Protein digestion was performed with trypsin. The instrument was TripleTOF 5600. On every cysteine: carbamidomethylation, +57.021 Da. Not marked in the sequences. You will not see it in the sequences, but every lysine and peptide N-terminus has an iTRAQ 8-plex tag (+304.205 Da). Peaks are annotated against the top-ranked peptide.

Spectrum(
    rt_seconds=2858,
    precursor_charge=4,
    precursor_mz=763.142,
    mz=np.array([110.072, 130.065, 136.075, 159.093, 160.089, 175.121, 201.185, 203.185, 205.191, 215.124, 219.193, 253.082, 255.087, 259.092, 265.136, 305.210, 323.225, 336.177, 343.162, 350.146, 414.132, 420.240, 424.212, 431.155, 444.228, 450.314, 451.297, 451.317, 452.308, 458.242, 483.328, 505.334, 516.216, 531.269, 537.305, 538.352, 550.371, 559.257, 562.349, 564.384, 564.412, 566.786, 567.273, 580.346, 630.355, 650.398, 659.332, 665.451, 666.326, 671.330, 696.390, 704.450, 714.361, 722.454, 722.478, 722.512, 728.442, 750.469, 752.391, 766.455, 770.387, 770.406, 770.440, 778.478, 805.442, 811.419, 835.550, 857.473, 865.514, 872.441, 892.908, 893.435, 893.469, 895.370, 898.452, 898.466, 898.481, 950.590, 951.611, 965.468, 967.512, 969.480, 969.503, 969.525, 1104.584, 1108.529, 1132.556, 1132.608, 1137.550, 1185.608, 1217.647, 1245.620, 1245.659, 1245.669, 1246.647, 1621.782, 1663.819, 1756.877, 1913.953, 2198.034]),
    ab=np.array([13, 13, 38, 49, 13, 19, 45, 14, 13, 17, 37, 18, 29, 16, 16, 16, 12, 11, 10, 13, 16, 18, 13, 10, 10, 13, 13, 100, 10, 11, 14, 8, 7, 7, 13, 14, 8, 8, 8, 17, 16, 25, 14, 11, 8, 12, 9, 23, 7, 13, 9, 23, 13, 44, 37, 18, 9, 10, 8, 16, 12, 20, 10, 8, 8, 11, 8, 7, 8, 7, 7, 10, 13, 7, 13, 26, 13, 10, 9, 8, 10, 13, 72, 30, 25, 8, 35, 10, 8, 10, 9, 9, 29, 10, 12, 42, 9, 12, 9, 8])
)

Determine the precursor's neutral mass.
M = (m/z − 1.00728) × 4 = 3048.539 Da.

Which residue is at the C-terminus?
K = lysine.

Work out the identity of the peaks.
y1 451.317; b6 969.503; Imm-W 159.093; b11 1621.782; Imm-Y 136.075; y4 722.478; b7 1132.556; b8 1245.659; b5 898.466; b7 2+ 566.786; y4-H2O 704.450; y3 665.451; b4 770.406; b1 420.240; whole tag 305.210; y2 564.412; Imm-H 110.072; b3 671.330; b3 2+ 336.177; int. WED 431.155; y6 950.590; a8 1217.647; b4-H2O 752.391; y5 835.550

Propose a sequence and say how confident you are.
DHNVQAYLFNDYWEDIGTIK
ID confidence: very strong
Other candidates: none